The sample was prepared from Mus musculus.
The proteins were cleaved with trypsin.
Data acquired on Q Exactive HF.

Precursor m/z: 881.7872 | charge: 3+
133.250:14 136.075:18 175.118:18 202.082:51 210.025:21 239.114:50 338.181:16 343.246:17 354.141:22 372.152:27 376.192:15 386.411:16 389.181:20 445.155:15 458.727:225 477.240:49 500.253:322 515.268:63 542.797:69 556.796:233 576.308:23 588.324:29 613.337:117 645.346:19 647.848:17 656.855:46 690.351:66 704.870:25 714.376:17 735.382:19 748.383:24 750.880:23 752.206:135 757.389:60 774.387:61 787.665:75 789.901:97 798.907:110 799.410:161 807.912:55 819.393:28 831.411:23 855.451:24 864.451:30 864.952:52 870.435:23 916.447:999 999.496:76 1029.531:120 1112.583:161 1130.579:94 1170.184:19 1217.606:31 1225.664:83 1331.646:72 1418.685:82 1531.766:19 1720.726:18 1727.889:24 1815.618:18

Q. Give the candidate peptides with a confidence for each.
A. {"THVHIGEGPAIISNSTIPENVTSGGR": "confident"}

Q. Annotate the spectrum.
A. 916.45 y_9 | 500.25 b_10^2 | 556.80 b_11^2 | 458.73 y_9^2 | 799.41 b_16-H2O^2 13C | 1112.58 b_11 | 1029.53 y_10 | 613.34 b_12^2 | 798.91 b_16-H2O^2 | 1130.58 y_11 | 1225.66 b_12 | 1418.69 y_14 | 999.50 b_10 | 1331.65 y_13 | 690.35 y_7 | 515.27 y_10^2 | 774.39 b_7 | 757.39 b_15^2 | 807.91 b_16^2 | 864.95 b_17^2 13C | 202.08 internal SN | 239.11 b_2 | 477.24 y_5 | 656.86 b_13^2 | 1217.61 y_12 | 864.45 b_17^2 | 588.32 b_5 | 819.39 y_8 | 704.87 b_14-H2O^2 | 855.45 b_17-H2O^2 | 1727.89 b_17 | 748.38 b_15-H2O^2 | 831.41 b_8 | 576.31 y_6 | 1531.77 y_15 | 645.35 b_6 | 175.12 y_1 | 647.85 b_13-H2O^2 | 338.18 b_3 | 376.19 y_4

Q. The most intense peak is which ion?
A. The peak at m/z 916.447 belongs to y_9, i.e. the last 9 residues (PENVTSGGR), charge 1+.

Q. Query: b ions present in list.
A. b2, b3, b5, b6, b7, b8, b10, b11, b12, b13, b15, b16 and b17.